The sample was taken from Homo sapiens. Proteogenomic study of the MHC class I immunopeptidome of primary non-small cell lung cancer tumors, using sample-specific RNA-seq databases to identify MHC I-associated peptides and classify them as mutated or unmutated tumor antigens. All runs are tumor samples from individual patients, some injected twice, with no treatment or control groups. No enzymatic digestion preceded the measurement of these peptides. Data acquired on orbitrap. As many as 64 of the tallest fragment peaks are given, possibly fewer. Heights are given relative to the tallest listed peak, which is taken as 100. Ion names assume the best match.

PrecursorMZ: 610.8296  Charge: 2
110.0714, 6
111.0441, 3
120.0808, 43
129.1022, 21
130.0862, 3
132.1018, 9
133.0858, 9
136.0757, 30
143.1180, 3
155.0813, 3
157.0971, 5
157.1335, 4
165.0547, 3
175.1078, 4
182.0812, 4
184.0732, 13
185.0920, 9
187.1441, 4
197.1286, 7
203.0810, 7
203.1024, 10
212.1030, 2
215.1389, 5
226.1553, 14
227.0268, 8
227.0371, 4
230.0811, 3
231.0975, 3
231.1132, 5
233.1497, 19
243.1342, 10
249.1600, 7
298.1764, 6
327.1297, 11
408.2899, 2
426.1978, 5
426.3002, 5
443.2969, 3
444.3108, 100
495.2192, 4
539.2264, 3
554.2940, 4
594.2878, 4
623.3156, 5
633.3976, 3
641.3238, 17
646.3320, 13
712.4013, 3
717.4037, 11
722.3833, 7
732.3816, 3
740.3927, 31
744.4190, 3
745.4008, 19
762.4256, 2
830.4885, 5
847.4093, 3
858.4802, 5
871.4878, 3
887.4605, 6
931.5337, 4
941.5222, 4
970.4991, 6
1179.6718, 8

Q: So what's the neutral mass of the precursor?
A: Mass (neutral) 1219.645 Da, computed as (m/z − 1.00728) × 2.

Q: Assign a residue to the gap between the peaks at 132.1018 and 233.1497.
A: That is a gap of 101.0479, so it matches threonine (T) (residue mass 101.0477).

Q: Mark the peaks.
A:
y(1) +L: 132.1018
y(2) +T: 233.1497
b(2) +KP: 226.1553
b(5) +NDV: 554.2940
b(6) +S: 641.3238
b(7) +V: 740.3927
b(8) +F: 887.4605
y(2)-H2O: 215.1389
b(6)-H2O: 623.3156
b(7)-H2O: 722.3833
b(9)-H2O: 970.4991
a(7): 712.4013
internal-PND: 327.1297
internal-PNDV: 426.1978
F immonium: 120.0808

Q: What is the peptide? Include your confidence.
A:
#1 KPNDVSVFTTL - secure

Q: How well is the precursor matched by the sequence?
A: Theoretical m/z = 610.8297, thus error = -0.2 ppm.

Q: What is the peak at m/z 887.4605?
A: The m/z 887.4605 peak is b(8), meaning the first 8 residues (KPNDVSVF), charge 1+.

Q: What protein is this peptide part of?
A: Rap guanine nucleotide exchange factor 4 (RAPGEF4, Q8WZA2), residues 724 to 734.

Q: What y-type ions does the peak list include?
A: y1 and y2.